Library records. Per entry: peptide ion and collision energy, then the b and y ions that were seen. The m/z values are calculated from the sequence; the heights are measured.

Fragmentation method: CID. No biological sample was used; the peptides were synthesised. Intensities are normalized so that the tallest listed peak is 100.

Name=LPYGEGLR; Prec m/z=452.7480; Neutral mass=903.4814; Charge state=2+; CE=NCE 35
# Product m/z, int, label
211.144, 6, b2
345.224, 4, y3
347.680, 11, y6++
374.207, 4, b3
396.206, 100, y7++
431.229, 1, b4
474.267, 3, y4
531.289, 15, y5
560.271, 2, b5
694.352, 27, y6
791.405, 8, y7

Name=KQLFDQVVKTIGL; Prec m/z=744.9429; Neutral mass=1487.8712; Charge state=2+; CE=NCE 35
# Product m/z, int, label
257.161, 2, b2
302.207, 2, y3
315.713, 1, y6++
370.245, 6, b3
380.703, 1, b6++
403.255, 4, y4
429.276, 2, y8++
430.237, 3, b7++
479.771, 2, b8++
486.790, 2, y9++
517.313, 9, b4
531.350, 28, y5
543.819, 4, b9++
560.324, 4, y10++
594.343, 36, b10++
616.866, 7, y11++
630.419, 27, y6
632.340, 36, b5
650.885, 100, b11++
679.396, 32, b12++
680.895, 16, y12++
729.487, 7, y7
760.399, 5, b6
857.545, 18, y8
859.467, 24, b7
958.536, 60, b8
972.572, 10, y9
1086.631, 29, b9
1119.641, 8, y10
1187.678, 4, b10
1232.725, 9, y11
1300.762, 1, b11
1360.783, 5, y12

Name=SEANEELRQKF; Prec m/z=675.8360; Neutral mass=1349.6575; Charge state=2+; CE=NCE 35
# Product m/z, int, label
217.082, 14, b2
288.119, 9, b3
294.181, 10, y2
402.162, 5, b4
422.240, 5, y3
465.220, 2, b8++
475.259, 4, y7++
529.249, 6, b9++
531.205, 13, b5
532.280, 20, y8++
567.799, 100, y9++
578.341, 33, y4
593.297, 38, b10++
632.320, 13, y10++
660.247, 10, b6
691.425, 31, y5
773.331, 5, b7
820.468, 36, y6
929.432, 35, b8
949.510, 18, y7
1057.491, 55, b9
1063.553, 13, y8
1134.590, 7, y9
1185.586, 4, b10

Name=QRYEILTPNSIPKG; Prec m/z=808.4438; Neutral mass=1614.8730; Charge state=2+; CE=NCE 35
# Product m/z, int, label
301.187, 29, y3
414.271, 3, y4
452.748, 1, b7++
501.303, 1, y5
577.273, 5, b4
584.832, 2, y11++
601.812, 5, b10++
615.346, 2, y6
658.354, 4, b11++
666.364, 1, y12++
690.357, 7, b5
712.399, 14, y7
744.414, 6, y13++
770.928, 7, b13++
904.489, 33, b7
926.531, 4, y9
1039.615, 3, y10
1115.584, 4, b9
1202.616, 8, b10
1315.700, 100, b11
1331.721, 1, y12

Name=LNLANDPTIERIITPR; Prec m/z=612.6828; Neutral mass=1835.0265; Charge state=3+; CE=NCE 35
# Product m/z, int, label
228.134, 24, b2
341.218, 13, b3
378.248, 1, y6++
412.255, 6, b4
442.769, 5, y7++
486.303, 2, y4
499.311, 2, y8++
526.298, 2, b5
549.835, 2, y9++
598.362, 45, y10++
599.388, 30, y5
641.325, 6, b6
655.875, 18, y11++
712.896, 79, y12++
748.415, 100, y13++
804.957, 97, y14++
861.979, 17, y15++

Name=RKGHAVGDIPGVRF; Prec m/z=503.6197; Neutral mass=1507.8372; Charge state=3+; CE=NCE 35
# Product m/z, int, label
166.086, 1, y1
240.146, 2, b4++
275.664, 9, b5++
288.169, 24, y5++
325.198, 24, b6++
344.711, 3, y6++
353.709, 4, b7++
402.224, 6, y7++
411.222, 38, b8++
421.256, 3, y3
430.735, 2, y8++
467.764, 93, b9++
478.277, 9, y4
479.284, 8, b4
480.269, 3, y9++
515.788, 1, y10++
550.321, 4, b5
575.330, 100, y5
594.336, 2, b12++
672.386, 1, b13++
688.414, 14, y6
803.441, 4, y7
821.438, 3, b8
860.462, 18, y8
934.522, 8, b9
959.531, 3, y9

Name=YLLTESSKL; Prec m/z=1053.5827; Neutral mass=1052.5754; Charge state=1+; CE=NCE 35
# Product m/z, int, label
390.239, 4, b3
434.261, 23, y4
491.286, 8, b4
563.304, 13, y5
620.329, 28, b5
664.351, 47, y6
707.361, 11, b6
777.435, 40, y7
794.393, 18, b7
890.519, 3, y8
922.488, 100, b8

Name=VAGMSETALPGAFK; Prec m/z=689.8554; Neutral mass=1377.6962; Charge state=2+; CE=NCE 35
# Product m/z, int, label
228.134, 5, b3
294.181, 7, y2
352.211, 1, y7++
359.175, 6, b4
365.218, 2, y3
422.240, 2, y4
446.207, 4, b5
467.256, 3, y9++
510.772, 3, y10++
519.293, 100, y5
575.249, 21, b6
576.292, 15, y11++
604.803, 12, y12++
632.377, 52, y6
640.321, 13, y13++
676.297, 14, b7
703.414, 27, y7
747.334, 18, b8
804.461, 42, y8
860.418, 44, b9
933.504, 17, y9
957.471, 3, b10
1014.492, 2, b11
1020.536, 43, y10
1085.530, 7, b12
1151.577, 3, y11
1208.598, 8, y12
1232.598, 7, b13

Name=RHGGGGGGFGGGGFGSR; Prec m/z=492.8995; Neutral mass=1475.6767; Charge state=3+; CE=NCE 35
# Product m/z, int, label
175.119, 5, y1
233.624, 3, y4++
262.151, 6, y2
290.141, 8, b7++
294.167, 6, b2
319.172, 47, y3
347.667, 18, y8++
351.189, 1, b3
392.186, 77, b9++
408.210, 5, b4
421.201, 100, y9++
449.712, 58, y10++
465.232, 7, b5
466.241, 23, y4
477.718, 33, b12++
506.229, 18, b13++
522.253, 11, b6
523.262, 33, y5
535.244, 4, y13++
563.755, 5, y14++
579.275, 9, b7
580.284, 62, y6
592.266, 9, y15++
608.274, 18, b15++
636.296, 36, b8
637.305, 67, y7
651.790, 4, b16++
660.795, 2, y16++
694.327, 93, y8
783.365, 20, b9
840.386, 5, b10
841.395, 4, y9
898.417, 2, y10

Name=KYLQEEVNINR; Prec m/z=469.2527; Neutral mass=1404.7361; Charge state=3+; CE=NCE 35
# Product m/z, int, label
175.119, 6, y1
201.627, 6, y3++
258.648, 15, y4++
267.158, 3, b4++
289.162, 25, y2
292.166, 4, b2
308.182, 13, y5++
331.679, 3, b5++
372.704, 2, y6++
396.200, 33, b6++
402.246, 29, y3
405.250, 18, b3
437.225, 24, y7++
445.735, 37, b7++
501.254, 5, y8++
502.756, 21, b8++
516.289, 100, y4
533.308, 16, b4
557.796, 3, y9++
559.298, 10, b9++
615.357, 22, y5
616.320, 18, b10++
639.328, 4, y10++
662.351, 7, b5
744.400, 3, y6
791.393, 37, b6
873.442, 1, y7
890.462, 7, b7
1004.505, 3, b8

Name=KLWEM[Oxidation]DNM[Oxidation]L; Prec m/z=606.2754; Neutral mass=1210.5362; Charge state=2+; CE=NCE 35
# Product m/z, int, label
242.186, 2, b2
279.137, 3, y2
393.180, 2, y3
410.189, 1, b6++
428.266, 9, b3
467.210, 3, b7++
508.207, 7, y4
540.728, 100, b8++
557.308, 9, b4
655.243, 4, y5
704.344, 5, b5
784.285, 7, y6
819.371, 4, b6
933.413, 8, b7
970.365, 4, y7
1080.449, 5, b8